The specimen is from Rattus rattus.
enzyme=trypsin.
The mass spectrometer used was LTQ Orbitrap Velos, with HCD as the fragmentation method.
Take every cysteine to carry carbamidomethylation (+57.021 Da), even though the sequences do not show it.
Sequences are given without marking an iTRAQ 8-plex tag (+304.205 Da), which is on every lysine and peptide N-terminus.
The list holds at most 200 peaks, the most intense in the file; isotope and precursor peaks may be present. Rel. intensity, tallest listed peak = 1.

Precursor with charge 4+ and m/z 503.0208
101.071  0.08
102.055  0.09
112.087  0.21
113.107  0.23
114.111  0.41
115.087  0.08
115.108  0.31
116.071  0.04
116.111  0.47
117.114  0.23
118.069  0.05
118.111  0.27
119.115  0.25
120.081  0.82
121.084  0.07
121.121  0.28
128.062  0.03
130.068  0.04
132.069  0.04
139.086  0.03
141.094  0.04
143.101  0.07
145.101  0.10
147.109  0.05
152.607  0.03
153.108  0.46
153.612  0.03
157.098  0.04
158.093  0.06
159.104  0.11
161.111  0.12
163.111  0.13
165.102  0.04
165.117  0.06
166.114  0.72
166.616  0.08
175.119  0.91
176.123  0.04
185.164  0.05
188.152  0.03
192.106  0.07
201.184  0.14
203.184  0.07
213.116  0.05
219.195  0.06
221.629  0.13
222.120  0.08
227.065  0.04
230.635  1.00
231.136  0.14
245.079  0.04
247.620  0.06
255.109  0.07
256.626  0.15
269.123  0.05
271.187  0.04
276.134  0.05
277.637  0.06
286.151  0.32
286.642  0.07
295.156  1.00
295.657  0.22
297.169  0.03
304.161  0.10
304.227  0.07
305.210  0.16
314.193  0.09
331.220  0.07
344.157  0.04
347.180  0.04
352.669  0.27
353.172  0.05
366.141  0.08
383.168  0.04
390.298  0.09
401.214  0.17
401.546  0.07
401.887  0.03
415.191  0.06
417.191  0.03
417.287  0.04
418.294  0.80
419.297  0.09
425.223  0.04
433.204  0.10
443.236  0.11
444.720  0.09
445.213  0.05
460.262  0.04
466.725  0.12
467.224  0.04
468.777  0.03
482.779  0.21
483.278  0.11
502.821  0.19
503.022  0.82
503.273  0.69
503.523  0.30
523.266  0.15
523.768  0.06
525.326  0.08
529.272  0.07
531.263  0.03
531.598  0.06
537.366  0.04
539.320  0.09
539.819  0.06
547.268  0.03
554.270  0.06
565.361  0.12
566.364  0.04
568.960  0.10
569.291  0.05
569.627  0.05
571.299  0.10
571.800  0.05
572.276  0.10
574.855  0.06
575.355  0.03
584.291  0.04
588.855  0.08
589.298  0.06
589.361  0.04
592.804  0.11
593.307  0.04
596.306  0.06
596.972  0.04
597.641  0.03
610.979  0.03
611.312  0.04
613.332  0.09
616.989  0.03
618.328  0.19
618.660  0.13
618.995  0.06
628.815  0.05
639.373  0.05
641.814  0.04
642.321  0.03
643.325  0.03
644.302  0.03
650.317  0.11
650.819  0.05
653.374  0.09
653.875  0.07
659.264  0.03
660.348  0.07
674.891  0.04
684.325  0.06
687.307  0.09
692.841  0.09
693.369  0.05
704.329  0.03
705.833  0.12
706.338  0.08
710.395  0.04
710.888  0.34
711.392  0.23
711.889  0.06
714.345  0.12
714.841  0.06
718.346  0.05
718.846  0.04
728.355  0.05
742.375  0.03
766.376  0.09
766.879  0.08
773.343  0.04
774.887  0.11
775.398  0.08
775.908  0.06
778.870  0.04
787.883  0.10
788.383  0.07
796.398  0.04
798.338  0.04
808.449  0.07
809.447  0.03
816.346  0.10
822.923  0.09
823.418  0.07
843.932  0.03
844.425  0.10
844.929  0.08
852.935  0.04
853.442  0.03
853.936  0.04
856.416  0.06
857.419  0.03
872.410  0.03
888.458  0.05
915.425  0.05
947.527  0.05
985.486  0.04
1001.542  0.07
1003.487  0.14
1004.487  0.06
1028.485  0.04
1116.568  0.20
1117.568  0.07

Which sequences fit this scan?
LFQDRLVEDEERR (99%)

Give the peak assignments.
- 101.071: immonium Q
- 102.055: immonium E
- 112.087: immonium R-NH3
- 113.107: tag reporter
- 114.111: tag reporter
- 115.108: tag reporter
- 116.111: tag reporter
- 117.114: tag reporter
- 118.111: tag reporter
- 119.115: tag reporter
- 121.121: tag reporter
- 158.093: y1-NH3
- 166.114: y2++
- 166.616: y2++ isotope
- 175.119: y1
- 176.123: y1 isotope
- 221.629: y3-H2O++
- 222.120: y3-NH3++
- 227.065: ED-H2O internal
- 230.635: y3++
- 231.136: y3++ isotope
- 245.079: ED internal
- 276.134: FQ internal
- 286.151: y4-H2O++
- 286.642: y4-NH3++
- 295.156: y4++
- 295.657: y4++ isotope
- 305.210: whole tag
- 314.193: y2-NH3
- 331.220: y2
- 344.157: y5-NH3++
- 352.669: y5++
- 353.172: y5++ isotope
- 390.298: a1
- 401.214: y9+++
- 401.546: y9+++ isotope
- 401.887: y9+++ 2nd isotope
- 415.191: EER internal
- 417.191: y6++
- 418.294: b1
- 419.297: b1 isotope
- 443.236: y3-NH3
- 460.262: y3
- 466.725: y7++
- 467.224: y7++ isotope
- 482.779: b5++
- 483.278: b5++ isotope
- 503.022: precursor++++
- 503.273: precursor++++ isotope
- 503.523: precursor++++ 2nd isotope
- 523.266: y8++
- 523.768: y8++ isotope
- 531.263: y12+++
- 537.366: a2
- 539.320: b6++
- 539.819: b6++ isotope
- 547.268: FQDR internal
- 565.361: b2
- 566.364: b2 isotope
- 571.299: y4-H2O
- 572.276: y4-NH3
- 588.855: b7++
- 589.361: b7++ isotope
- 592.804: y9-NH3++
- 593.307: y9-NH3++ isotope
- 650.317: y10-NH3++
- 650.819: y10-NH3++ isotope
- 653.374: b8++
- 653.875: b8++ isotope
- 687.307: y5-NH3
- 704.329: y5
- 710.888: b9++
- 711.392: b9++ isotope
- 711.889: b9++ 2nd isotope
- 714.345: y11-NH3++
- 714.841: y11-NH3++ isotope
- 787.883: y12-NH3++
- 788.383: y12-NH3++ isotope
- 796.398: y12++
- 808.449: b4
- 809.447: b4 isotope
- 816.346: y6-NH3
- 947.527: b5-NH3

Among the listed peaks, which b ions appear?
b1, b2, b4, b5, b6, b7, b8 and b9.

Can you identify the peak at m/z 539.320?
The peak at m/z 539.320 is the ion b6++, which here means the first 6 residues (LFQDRL), charge 2+.